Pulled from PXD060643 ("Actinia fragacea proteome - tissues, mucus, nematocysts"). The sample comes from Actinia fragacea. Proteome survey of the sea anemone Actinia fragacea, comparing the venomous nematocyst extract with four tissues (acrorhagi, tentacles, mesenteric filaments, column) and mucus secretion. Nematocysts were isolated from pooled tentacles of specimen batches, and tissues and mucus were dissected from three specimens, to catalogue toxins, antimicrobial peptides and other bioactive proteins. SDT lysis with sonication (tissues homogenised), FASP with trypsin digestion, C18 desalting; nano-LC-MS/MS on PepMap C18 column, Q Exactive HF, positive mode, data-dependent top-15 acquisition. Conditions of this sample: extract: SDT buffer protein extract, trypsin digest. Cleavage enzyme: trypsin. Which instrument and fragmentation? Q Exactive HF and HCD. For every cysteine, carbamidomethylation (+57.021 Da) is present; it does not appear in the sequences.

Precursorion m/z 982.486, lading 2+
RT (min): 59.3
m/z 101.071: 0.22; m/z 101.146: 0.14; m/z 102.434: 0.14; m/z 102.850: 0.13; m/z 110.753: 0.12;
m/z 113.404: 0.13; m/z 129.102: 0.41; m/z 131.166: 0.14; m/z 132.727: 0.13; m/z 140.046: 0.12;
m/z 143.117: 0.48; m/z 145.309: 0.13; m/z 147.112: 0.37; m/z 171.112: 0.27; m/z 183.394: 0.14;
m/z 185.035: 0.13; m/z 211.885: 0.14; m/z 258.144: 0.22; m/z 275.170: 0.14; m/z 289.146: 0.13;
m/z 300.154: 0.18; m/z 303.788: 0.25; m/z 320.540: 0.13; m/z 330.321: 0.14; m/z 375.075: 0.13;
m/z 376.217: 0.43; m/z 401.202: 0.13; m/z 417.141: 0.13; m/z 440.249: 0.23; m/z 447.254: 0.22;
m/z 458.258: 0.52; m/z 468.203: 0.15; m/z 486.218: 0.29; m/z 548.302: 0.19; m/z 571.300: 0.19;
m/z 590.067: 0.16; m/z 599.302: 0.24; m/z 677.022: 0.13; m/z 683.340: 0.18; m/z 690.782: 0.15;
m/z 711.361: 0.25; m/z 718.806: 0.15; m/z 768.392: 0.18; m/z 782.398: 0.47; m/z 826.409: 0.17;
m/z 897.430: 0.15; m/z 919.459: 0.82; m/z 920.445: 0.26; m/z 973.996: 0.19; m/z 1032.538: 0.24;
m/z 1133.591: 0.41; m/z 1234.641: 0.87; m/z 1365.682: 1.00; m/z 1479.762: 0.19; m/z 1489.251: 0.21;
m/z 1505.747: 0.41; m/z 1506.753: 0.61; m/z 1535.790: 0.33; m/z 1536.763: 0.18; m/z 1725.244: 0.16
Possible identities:
- GIEEGLMTTIHAYTATQK - secure, 99%
Formula: C85H138N22O29S | Share of listed intensity explained: 57% | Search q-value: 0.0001 | Source protein: Glyceraldehyde-3-phosphate dehydrogenase (LOC116300146, A0A6P8I9T7) | Protein positions: 168-185 | Measured neutral mass: 1962.957 Da
Peak assignments: 101.071 (imm. Q), 129.102 (y1-H2O), 143.117 (a2), 147.112 (y1), 171.112 (b2), 258.144 (y2-NH3), 275.170 (y2), 300.154 (b3), 376.217 (y3), 447.254 (y4), 468.203 (b5-H2O), 486.218 (b5), 548.302 (y5), 599.302 (b6), 683.340 (y12++), 711.361 (y6), 768.392 (y14++), 782.398 (y7), 897.430 (y16++), 919.459 (y8), 1032.538 (y9), 1133.591 (y10), 1234.641 (y11), 1365.682 (y12), 1535.790 (y14)